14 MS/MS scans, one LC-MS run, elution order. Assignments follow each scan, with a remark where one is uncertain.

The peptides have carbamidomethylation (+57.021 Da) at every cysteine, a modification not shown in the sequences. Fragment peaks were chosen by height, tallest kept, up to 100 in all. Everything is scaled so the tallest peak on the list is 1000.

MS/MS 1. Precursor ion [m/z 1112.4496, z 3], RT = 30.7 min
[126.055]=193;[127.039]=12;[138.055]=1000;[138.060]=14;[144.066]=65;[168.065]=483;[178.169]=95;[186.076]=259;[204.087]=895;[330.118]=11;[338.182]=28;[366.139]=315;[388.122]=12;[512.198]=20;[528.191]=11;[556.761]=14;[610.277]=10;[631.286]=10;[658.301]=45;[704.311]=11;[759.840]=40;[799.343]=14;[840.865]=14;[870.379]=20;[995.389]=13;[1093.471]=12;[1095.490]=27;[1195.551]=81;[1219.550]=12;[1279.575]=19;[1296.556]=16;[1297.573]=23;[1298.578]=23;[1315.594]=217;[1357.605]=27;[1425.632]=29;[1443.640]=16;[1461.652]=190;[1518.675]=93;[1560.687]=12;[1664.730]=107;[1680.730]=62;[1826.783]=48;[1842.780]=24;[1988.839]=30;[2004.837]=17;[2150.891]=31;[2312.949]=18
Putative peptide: KNASNMEYR with an N-glycan of about 2223 Da, composition not settled - 0.90
Interpreted peaks: oxonium HexNAc fragment at 138.06, oxonium HexNAc fragment at 144.07, oxonium HexNAc-2H2O at 168.07, oxonium HexNAc-H2O at 186.08, oxonium HexNAc at 204.09, y2 at 338.18, oxonium HexHexNAc at 366.14, oxonium HexHexNAcFuc at 512.20, oxonium Hex2HexNAc at 528.19, Y0++ at 556.76, Y1++ at 658.30, Y2++ at 759.84, y6 at 799.34, Y3++ at 840.87, y7 at 870.38, Y1 at 1315.59, Y1+Fuc at 1461.65, Y2 at 1518.68, Y2+Fuc at 1664.73, Y3 at 1680.73, Y4 at 1842.78, Y5 at 2004.84

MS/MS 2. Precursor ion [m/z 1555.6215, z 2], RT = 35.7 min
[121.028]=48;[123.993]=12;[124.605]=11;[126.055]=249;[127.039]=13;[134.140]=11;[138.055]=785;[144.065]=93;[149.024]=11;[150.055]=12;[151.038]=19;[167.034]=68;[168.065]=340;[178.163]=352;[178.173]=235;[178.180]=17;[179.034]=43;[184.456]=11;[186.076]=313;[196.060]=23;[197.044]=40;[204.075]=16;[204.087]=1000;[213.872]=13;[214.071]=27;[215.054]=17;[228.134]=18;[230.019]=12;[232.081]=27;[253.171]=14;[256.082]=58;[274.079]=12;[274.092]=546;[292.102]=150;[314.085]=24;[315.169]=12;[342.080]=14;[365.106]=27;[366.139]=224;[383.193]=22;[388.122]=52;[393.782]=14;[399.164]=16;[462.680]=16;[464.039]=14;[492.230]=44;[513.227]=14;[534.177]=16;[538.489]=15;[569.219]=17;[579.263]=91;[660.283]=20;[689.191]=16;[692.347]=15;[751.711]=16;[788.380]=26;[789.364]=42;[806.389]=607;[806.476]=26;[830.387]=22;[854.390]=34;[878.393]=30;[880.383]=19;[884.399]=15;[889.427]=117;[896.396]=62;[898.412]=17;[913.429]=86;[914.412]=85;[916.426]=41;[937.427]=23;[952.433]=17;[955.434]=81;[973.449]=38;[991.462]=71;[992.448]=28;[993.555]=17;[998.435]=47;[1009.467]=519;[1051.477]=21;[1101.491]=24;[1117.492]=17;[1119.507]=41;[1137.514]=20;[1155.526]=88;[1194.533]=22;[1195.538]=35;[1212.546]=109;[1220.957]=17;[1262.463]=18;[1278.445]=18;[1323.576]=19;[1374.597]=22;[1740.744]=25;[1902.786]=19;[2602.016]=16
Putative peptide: N(HexNAc6Hex4Fuc1NeuAc1)ISSEEK - 0.90
Matched intensity: 63%
Cleavages seen: 4 of 6
Interpreted peaks: oxonium HexNAc fragment at 138.06, oxonium HexNAc fragment at 144.07, oxonium HexNAc-2H2O at 168.07, oxonium HexNAc-H2O at 186.08, oxonium HexNAc at 204.09, b2 at 228.13, oxonium NeuAc-H2O at 274.09, oxonium NeuAc at 292.10, b3 at 315.17, oxonium HexHexNAc at 366.14, y4 at 492.23, b5-H2O at 513.23, y5 at 579.26, b6 at 660.28, y6 at 692.35, Y0 at 806.39, Y1 at 1009.47, Y1+Fuc at 1155.53, Y2 at 1212.55, Y3 at 1374.60

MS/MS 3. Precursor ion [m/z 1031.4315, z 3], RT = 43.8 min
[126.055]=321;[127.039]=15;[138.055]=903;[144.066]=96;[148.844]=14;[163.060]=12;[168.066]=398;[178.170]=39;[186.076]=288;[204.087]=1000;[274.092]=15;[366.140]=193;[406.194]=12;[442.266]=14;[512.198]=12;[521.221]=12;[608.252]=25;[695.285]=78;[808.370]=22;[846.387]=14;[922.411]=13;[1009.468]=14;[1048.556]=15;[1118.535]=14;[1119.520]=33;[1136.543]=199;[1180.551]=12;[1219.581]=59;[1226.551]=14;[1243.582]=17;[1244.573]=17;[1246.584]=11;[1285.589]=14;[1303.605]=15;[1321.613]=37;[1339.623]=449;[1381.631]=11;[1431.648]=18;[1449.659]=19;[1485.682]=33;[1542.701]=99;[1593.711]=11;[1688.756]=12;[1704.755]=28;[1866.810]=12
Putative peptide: ITNISSDDSGK, glycosylated (about 1956 Da of glycan, composition uncertain) - 0.90
Interpreted peaks: oxonium HexNAc fragment at 138.06, oxonium HexNAc fragment at 144.07, oxonium HexNAc-2H2O at 168.07, oxonium HexNAc-H2O at 186.08, oxonium HexNAc at 204.09, oxonium HexHexNAc at 366.14, y4 at 406.19, b4 at 442.27, oxonium HexHexNAcFuc at 512.20, y5 at 521.22, y6 at 608.25, y7 at 695.29, y8 at 808.37, b8 at 846.39, y9 at 922.41, Y0 at 1136.54, Y1 at 1339.62, Y1+Fuc at 1485.68, Y2 at 1542.70, Y2+Fuc at 1688.76, Y3 at 1704.76, Y4 at 1866.81

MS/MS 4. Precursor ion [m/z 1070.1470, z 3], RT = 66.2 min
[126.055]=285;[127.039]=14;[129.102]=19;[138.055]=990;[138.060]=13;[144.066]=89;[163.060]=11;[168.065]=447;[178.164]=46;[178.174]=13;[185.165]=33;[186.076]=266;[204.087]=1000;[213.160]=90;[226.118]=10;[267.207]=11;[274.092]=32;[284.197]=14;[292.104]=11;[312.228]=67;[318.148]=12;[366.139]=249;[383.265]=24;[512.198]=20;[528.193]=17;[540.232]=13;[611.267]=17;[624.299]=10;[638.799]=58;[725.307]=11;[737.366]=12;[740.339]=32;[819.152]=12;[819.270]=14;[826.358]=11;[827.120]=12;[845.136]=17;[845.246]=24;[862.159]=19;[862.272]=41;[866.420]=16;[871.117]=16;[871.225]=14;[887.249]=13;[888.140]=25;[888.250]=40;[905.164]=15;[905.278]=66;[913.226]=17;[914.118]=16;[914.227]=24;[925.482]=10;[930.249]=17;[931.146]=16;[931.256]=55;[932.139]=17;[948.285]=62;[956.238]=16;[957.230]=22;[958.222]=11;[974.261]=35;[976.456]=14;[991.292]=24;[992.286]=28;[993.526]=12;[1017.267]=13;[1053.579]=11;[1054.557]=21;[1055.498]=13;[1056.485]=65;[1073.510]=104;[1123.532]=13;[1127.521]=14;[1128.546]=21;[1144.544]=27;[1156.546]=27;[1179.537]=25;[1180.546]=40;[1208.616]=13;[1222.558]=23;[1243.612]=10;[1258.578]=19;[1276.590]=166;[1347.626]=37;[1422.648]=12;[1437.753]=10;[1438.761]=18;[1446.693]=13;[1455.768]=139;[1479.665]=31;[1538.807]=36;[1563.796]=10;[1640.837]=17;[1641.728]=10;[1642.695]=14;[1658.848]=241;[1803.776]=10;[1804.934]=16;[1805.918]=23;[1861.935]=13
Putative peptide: VLVAPPSEEANTTK, glycosylated (about 1753 Da of glycan, composition uncertain) - 0.90
Interpreted peaks: y1-H2O at 129.10, oxonium HexNAc fragment at 138.06, oxonium HexNAc fragment at 144.07, oxonium HexNAc-2H2O at 168.07, a2 at 185.17, oxonium HexNAc-H2O at 186.08, oxonium HexNAc at 204.09, b2 at 213.16, internal LVA at 284.20, b3 at 312.23, oxonium HexHexNAc at 366.14, b4 at 383.27, oxonium HexHexNAcFuc at 512.20, oxonium Hex2HexNAc at 528.19, internal PPSEE at 540.23, internal PPSEEA at 611.27, y9 at 976.46, b10 at 993.53, y10-H2O at 1055.50, y10-NH3 at 1056.49, y10 at 1073.51, y11-NH3 at 1127.52, y11 at 1144.54, b12 at 1208.62, y12 at 1243.61, Y0 at 1455.77, Y1 at 1658.85, Y2 at 1861.94

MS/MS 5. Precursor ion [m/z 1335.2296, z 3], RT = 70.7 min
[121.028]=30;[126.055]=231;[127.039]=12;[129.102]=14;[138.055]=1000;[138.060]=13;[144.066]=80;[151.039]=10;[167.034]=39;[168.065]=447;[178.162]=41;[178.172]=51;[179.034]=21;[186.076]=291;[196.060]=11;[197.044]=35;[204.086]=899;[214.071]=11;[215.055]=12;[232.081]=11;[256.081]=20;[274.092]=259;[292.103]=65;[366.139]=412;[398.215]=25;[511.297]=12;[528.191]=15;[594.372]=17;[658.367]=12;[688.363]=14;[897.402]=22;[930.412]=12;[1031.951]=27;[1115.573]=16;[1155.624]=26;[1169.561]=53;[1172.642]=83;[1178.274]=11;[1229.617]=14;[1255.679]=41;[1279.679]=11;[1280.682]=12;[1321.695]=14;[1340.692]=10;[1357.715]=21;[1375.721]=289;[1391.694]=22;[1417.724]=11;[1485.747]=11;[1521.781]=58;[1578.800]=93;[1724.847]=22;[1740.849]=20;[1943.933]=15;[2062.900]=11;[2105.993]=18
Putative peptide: LVN(HexNAc7Hex6Fuc1NeuAc1)STFLHNK - 0.90
Matched intensity: 81%
Cleavages seen: 3 of 9
Interpreted peaks: y1-H2O at 129.10, oxonium HexNAc fragment at 138.06, oxonium HexNAc fragment at 144.07, oxonium HexNAc-2H2O at 168.07, oxonium HexNAc-H2O at 186.08, oxonium HexNAc at 204.09, oxonium NeuAc-H2O at 274.09, oxonium NeuAc at 292.10, oxonium HexHexNAc at 366.14, y3 at 398.22, y4 at 511.30, oxonium Hex2HexNAc at 528.19, y5 at 658.37, Y1++ at 688.36, Y0 at 1172.64, Y1 at 1375.72, Y1+Fuc at 1521.78, Y2 at 1578.80, Y2+Fuc at 1724.85, Y3 at 1740.85

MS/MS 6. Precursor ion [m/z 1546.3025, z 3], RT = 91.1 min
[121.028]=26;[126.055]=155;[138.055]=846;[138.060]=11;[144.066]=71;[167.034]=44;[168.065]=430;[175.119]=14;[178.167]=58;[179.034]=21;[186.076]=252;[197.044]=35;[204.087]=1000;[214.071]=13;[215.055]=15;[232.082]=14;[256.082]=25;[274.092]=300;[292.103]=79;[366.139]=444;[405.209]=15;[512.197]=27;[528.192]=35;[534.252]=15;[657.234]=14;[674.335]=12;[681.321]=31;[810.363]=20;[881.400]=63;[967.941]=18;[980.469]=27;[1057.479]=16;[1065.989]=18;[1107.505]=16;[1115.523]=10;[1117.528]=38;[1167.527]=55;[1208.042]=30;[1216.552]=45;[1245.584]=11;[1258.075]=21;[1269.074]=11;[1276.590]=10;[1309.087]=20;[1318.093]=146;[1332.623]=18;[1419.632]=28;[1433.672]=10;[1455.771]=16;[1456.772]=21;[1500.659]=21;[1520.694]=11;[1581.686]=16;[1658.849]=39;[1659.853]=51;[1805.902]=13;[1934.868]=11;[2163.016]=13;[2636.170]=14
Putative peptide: SDVPNTSPNSTSQHVAEFETER plus an N-glycan near 2205 Da; its composition is open - 0.90
Interpreted peaks: oxonium HexNAc fragment at 138.06, oxonium HexNAc fragment at 144.07, oxonium HexNAc-2H2O at 168.07, y1 at 175.12, oxonium HexNAc-H2O at 186.08, oxonium HexNAc at 204.09, oxonium NeuAc-H2O at 274.09, oxonium NeuAc at 292.10, oxonium HexHexNAc at 366.14, y3 at 405.21, oxonium Hex2HexNAc at 528.19, y4 at 534.25, oxonium HexHexNAcNeuAc at 657.23, y5 at 681.32, y6 at 810.36, y7 at 881.40, y8 at 980.47, y19-NH3++ at 1057.48, y19++ at 1065.99, y20++ at 1115.52, y9 at 1117.53, Y0++ at 1216.55, y10 at 1245.58, Y1++ at 1318.09, y11 at 1332.62, Y2++ at 1419.63, y12 at 1433.67, Y3++ at 1500.66, y13 at 1520.69, Y4++ at 1581.69

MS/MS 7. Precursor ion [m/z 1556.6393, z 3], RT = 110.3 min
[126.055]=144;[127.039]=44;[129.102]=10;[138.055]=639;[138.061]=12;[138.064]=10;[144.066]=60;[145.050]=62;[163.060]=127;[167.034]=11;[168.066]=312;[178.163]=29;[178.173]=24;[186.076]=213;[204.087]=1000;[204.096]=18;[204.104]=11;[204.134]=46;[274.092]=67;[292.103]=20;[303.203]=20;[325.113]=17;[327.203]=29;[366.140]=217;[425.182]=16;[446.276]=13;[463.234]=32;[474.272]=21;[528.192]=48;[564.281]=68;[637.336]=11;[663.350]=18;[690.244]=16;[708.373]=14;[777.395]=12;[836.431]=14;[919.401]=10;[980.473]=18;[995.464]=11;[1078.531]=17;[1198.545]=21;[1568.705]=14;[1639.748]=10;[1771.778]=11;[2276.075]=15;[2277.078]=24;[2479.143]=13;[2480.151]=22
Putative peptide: VINFYAGANQSMNVTCVGK with an N-glycan of about 2595 Da, composition not settled - 0.90
Interpreted peaks: y1-H2O at 129.10, oxonium HexNAc fragment at 138.06, oxonium HexNAc fragment at 144.07, oxonium HexNAc-2H2O at 168.07, oxonium HexNAc-H2O at 186.08, oxonium HexNAc at 204.09, y2 at 204.13, oxonium NeuAc-H2O at 274.09, oxonium NeuAc at 292.10, y3 at 303.20, b3 at 327.20, oxonium HexHexNAc at 366.14, internal NFY at 425.18, a4 at 446.28, y4 at 463.23, b4 at 474.27, oxonium Hex2HexNAc at 528.19, y5 at 564.28, b5 at 637.34, y6 at 663.35, b6 at 708.37, y7 at 777.40, b8 at 836.43, y9 at 995.46, b10 at 1078.53, Y1 at 2276.08, Y1 isotope at 2277.08, Y2 at 2479.14, Y2 isotope at 2480.15

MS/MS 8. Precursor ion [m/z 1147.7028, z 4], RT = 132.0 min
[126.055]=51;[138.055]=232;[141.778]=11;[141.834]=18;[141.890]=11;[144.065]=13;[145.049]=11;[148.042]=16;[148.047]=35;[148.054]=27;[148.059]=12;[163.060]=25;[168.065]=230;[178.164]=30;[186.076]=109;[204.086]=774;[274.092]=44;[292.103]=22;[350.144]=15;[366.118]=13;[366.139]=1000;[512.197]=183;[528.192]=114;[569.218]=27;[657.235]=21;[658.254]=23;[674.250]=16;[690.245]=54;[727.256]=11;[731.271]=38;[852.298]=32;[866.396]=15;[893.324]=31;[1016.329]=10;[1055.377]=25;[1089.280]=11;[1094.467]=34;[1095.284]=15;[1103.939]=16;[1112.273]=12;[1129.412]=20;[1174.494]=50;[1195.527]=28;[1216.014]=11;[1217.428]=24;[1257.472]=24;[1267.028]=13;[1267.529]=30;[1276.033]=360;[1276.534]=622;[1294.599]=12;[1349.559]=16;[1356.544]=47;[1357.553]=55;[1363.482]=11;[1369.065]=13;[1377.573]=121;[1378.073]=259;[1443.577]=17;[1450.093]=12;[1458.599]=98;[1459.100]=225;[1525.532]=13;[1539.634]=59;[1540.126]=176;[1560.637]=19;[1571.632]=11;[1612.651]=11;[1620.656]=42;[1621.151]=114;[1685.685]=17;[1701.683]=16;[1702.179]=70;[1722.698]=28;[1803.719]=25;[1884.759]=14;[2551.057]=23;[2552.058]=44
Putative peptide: DEGDYFCELQVSGANPMSSNK, glycosylated (about 2239 Da of glycan, composition uncertain), taking the precursor as the M+1 isotope peak - 0.90
Interpreted peaks: oxonium HexNAc fragment at 138.06, oxonium HexNAc fragment at 144.07, oxonium HexNAc-2H2O at 168.07, oxonium HexNAc-H2O at 186.08, oxonium HexNAc at 204.09, oxonium HexHexNAc at 366.14, oxonium HexHexNAcFuc at 512.20, oxonium Hex2HexNAc at 528.19, b6 at 727.26, b8 at 1016.33, b9 at 1129.41, Y0++ at 1174.49, b10 at 1257.47, Y1++ at 1276.03, Y1++ isotope at 1276.53, b11 at 1356.54, b11 isotope at 1357.55, Y2++ at 1377.57, Y2++ isotope at 1378.07, b12 at 1443.58, Y3++ at 1458.60, Y3++ isotope at 1459.10, Y4++ at 1539.63, Y4++ isotope at 1540.13, b14 at 1571.63, Y5++ at 1620.66, Y5++ isotope at 1621.15, b15 at 1685.69, Y1 at 2551.06, Y1 isotope at 2552.06

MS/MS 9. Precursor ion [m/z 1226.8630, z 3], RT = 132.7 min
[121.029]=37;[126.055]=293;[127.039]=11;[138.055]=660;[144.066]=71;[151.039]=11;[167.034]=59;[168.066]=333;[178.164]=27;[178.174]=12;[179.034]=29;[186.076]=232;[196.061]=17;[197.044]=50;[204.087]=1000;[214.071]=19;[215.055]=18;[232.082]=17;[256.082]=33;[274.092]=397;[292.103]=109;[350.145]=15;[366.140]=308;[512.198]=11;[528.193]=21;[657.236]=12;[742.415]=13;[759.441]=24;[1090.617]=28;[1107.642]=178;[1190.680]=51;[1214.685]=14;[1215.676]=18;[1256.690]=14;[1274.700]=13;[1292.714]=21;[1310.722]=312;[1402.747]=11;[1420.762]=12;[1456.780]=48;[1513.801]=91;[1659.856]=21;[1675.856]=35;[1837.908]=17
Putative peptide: no confident match

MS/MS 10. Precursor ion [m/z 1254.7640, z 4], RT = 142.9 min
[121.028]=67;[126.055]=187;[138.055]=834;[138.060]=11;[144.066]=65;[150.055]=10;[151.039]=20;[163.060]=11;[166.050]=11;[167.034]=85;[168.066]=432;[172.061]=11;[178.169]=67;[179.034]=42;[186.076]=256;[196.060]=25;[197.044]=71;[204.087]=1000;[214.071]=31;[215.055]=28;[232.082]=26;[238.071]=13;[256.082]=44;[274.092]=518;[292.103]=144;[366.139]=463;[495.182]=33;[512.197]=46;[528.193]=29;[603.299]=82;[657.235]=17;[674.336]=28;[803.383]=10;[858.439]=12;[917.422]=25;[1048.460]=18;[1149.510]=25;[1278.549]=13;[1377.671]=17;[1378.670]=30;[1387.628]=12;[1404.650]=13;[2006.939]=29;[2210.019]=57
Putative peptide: AVISMLN(HexNAc5Hex6Fuc1NeuAc3)ETMNEAPEETK with an M+2 precursor - 0.90
Matched intensity: 83%
Cleavages seen: 7 of 17
Protein: Excitatory amino acid transporter 2 (Slc1a2, P43006)
Interpreted peaks: oxonium HexNAc fragment at 138.06, oxonium HexNAc fragment at 144.07, oxonium HexNAc-2H2O at 168.07, oxonium HexNAc-H2O at 186.08, oxonium HexNAc at 204.09, oxonium NeuAc-H2O at 274.09, oxonium NeuAc at 292.10, oxonium HexHexNAc at 366.14, oxonium HexHexNAcFuc at 512.20, oxonium Hex2HexNAc at 528.19, y5 at 603.30, oxonium HexHexNAcNeuAc at 657.24, y6 at 674.34, y7 at 803.38, b8 at 858.44, y8 at 917.42, y9 at 1048.46, y10 at 1149.51, y11 at 1278.55, b13-NH3 at 1387.63, b13 at 1404.65, Y0 at 2006.94, Y1 at 2210.02

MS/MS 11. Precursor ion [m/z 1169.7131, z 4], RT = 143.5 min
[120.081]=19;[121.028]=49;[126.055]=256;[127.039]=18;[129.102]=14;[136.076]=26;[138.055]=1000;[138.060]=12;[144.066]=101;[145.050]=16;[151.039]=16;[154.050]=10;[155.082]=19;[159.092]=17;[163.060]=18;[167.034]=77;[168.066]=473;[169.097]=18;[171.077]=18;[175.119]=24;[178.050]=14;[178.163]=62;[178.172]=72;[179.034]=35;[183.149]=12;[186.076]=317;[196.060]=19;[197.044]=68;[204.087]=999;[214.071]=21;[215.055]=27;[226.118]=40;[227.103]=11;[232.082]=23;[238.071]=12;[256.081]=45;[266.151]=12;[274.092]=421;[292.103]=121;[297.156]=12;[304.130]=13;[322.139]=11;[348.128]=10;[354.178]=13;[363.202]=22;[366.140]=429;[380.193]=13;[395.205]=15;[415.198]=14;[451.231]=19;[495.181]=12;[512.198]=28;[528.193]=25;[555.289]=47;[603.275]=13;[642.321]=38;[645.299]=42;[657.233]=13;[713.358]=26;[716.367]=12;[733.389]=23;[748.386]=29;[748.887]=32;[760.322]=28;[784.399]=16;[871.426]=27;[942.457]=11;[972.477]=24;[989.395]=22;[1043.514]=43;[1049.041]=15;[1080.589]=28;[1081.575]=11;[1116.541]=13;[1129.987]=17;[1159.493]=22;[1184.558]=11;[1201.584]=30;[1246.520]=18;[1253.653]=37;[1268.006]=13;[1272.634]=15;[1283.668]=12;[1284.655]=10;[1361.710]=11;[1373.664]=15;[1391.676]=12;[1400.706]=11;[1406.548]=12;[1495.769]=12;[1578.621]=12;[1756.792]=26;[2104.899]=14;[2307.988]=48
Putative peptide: LDWLGNCSGLNDDSYGYR carrying about 2571 Da of N-glycan of unsettled composition - 0.90
Interpreted peaks: imm. Y at 136.08, oxonium HexNAc fragment at 138.06, oxonium HexNAc fragment at 144.07, imm. W at 159.09, oxonium HexNAc-2H2O at 168.07, y1 at 175.12, oxonium HexNAc-H2O at 186.08, oxonium HexNAc at 204.09, oxonium NeuAc-H2O at 274.09, oxonium NeuAc at 292.10, oxonium HexHexNAc at 366.14, y3 at 395.21, b3 at 415.20, oxonium HexHexNAcFuc at 512.20, oxonium Hex2HexNAc at 528.19, y5 at 645.30, oxonium HexHexNAcNeuAc at 657.23, y6 at 760.32, y8 at 989.40, y10 at 1159.49, y11 at 1246.52, y12 at 1406.55, Y0 at 2104.90, Y1 at 2307.99

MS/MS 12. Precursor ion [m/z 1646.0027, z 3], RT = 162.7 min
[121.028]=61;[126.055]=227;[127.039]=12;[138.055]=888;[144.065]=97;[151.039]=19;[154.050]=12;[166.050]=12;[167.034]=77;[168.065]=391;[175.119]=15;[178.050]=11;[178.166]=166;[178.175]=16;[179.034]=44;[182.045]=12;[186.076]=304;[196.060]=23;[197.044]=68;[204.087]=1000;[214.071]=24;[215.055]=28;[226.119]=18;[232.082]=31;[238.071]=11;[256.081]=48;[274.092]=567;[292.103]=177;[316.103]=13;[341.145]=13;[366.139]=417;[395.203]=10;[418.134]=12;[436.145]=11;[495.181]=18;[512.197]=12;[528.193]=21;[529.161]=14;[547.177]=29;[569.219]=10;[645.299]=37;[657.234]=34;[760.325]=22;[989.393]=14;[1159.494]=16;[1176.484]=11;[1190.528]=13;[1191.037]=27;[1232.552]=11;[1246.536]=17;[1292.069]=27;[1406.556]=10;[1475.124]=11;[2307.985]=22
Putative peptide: FKLDWLGN(HexNAc5Hex5Fuc1NeuAc2)CSGLNDDSYGYR with an M+2 precursor - 0.90
Matched intensity: 79%
Cleavages seen: 8 of 19
Protein: Sodium/potassium-transporting ATPase subunit beta-1 (Atp1b1, P14094)
Interpreted peaks: oxonium HexNAc fragment at 138.06, oxonium HexNAc fragment at 144.07, oxonium HexNAc-2H2O at 168.07, y1 at 175.12, oxonium HexNAc-H2O at 186.08, oxonium HexNAc at 204.09, oxonium NeuAc-H2O at 274.09, oxonium NeuAc at 292.10, oxonium HexHexNAc at 366.14, y3 at 395.20, oxonium HexHexNAcFuc at 512.20, oxonium Hex2HexNAc at 528.19, y5 at 645.30, oxonium HexHexNAcNeuAc at 657.23, y6 at 760.33, y8 at 989.39, y10 at 1159.49, Y0++ at 1190.53, Y0++ isotope at 1191.04, y11 at 1246.54, Y1++ at 1292.07, y12 at 1406.56

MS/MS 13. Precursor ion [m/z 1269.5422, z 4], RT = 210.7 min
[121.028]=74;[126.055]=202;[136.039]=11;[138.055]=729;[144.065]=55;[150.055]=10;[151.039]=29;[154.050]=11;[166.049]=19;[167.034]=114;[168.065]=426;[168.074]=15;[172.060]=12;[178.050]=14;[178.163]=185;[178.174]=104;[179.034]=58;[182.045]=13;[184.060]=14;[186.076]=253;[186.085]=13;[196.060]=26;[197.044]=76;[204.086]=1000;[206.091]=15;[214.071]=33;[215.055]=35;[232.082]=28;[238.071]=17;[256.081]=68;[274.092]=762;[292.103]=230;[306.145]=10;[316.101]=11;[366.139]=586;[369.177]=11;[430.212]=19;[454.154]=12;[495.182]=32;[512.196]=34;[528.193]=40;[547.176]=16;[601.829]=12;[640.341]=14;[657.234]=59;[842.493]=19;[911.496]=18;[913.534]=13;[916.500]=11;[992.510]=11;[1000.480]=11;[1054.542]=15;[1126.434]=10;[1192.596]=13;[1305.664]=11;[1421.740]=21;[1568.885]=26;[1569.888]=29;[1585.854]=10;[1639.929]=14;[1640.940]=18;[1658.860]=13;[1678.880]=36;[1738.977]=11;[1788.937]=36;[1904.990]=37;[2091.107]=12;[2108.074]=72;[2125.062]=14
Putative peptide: LMNAPLYLAEWQNITK carrying about 3170 Da of N-glycan of unsettled composition - 0.90
Interpreted peaks: oxonium HexNAc fragment at 138.06, oxonium HexNAc fragment at 144.07, oxonium HexNAc-2H2O at 168.07, oxonium HexNAc-H2O at 186.08, internal NA at 186.09, oxonium HexNAc at 204.09, oxonium NeuAc-H2O at 274.09, oxonium NeuAc at 292.10, oxonium HexHexNAc at 366.14, b4 at 430.21, oxonium HexHexNAcFuc at 512.20, oxonium Hex2HexNAc at 528.19, b6 at 640.34, oxonium HexHexNAcNeuAc at 657.23, b8 at 916.50, Y1++ at 1054.54, Y0 at 1904.99, Y1 at 2108.07

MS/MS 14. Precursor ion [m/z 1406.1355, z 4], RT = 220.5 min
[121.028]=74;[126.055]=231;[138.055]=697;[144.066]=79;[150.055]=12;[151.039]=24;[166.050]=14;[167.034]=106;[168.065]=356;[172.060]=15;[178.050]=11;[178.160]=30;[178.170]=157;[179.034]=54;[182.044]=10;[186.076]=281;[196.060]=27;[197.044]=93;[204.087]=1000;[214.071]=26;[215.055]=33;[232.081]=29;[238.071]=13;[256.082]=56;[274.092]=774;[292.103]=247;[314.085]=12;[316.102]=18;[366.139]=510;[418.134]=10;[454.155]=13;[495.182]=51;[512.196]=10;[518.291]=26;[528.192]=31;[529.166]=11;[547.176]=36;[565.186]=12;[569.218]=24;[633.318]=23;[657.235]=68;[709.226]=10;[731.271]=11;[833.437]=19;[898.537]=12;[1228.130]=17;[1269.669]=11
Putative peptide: no peptide assigned

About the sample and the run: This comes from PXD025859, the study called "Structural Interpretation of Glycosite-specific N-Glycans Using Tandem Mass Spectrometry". Conditions of this sample: organism: Mus musculus; material: brain; treatment: untreated; extract: C18 desalting, MAX then HILIC glycopeptide enrichment. Peptides were generated by digestion with trypsin. The measurements used Orbitrap Fusion Lumos as the mass spectrometer and HCD for fragmentation.